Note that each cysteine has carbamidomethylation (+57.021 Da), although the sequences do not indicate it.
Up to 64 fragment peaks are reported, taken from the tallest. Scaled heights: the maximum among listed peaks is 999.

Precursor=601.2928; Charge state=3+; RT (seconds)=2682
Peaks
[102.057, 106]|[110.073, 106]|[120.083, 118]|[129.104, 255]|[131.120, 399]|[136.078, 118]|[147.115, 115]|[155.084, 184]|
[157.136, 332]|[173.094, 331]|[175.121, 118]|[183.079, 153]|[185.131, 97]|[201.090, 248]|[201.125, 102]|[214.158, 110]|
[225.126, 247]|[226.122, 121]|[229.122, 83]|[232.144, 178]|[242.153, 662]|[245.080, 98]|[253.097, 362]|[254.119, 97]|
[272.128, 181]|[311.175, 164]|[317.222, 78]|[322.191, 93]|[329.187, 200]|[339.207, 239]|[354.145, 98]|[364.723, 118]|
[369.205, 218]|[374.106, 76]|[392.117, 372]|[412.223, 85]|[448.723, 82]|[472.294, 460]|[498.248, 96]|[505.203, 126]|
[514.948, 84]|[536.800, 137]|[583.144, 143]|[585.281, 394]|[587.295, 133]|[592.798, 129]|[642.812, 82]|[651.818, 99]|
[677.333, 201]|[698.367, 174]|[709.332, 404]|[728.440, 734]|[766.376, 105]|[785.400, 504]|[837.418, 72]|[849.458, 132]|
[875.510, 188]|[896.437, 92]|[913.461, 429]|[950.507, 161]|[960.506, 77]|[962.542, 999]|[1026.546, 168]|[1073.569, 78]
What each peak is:
y1	175.121
y2	232.144
y3	369.205
y4	498.248
y5	585.281
y6	698.367
y7	785.400
y8	913.461
y9	1026.546
y10²⁺	587.295
y11²⁺	651.818
y12²⁺	709.332
b2	201.090
b3	272.128
y8-NH3	896.437
y8-NH3²⁺	448.723
y11-H2O²⁺	642.812
y12-CH4SO²⁺	677.333
b2-H2O	183.079
b3-H2O	254.119
a1	102.057
a2	173.094
int(IQS-H2O)	311.175
int(IQS)	329.187
int(SEH)	354.145
int(DEM[Oxidation]-H2O)	374.106
int(DEM[Oxidation])	392.117
int(IDEM[Oxidation])	505.203
H immonium	110.073
Peptide candidates:
#1 EAAIDEM[Oxidation]IQSLSEHGR (almost certain, 99%)
Formula: C73H120N22O29S
Theoretical neutral mass: 1800.8312 Da
Intensity explained: 43%
Bonds covered: 14 of 15
Stretches of unproven order: E1-A2

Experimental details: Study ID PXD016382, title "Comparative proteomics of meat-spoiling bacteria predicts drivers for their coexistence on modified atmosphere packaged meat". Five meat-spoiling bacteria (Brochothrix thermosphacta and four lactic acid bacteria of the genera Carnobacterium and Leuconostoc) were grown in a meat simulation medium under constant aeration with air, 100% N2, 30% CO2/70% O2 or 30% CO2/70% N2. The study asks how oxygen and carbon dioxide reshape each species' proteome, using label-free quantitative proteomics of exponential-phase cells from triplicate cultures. Experimental condition: material: bacterial cells; medium: meat simulation medium; time: exponential growth phase. Peptides were produced with trypsin as the protease. Spectra from Q Exactive HF-X, fragmentation method HCD.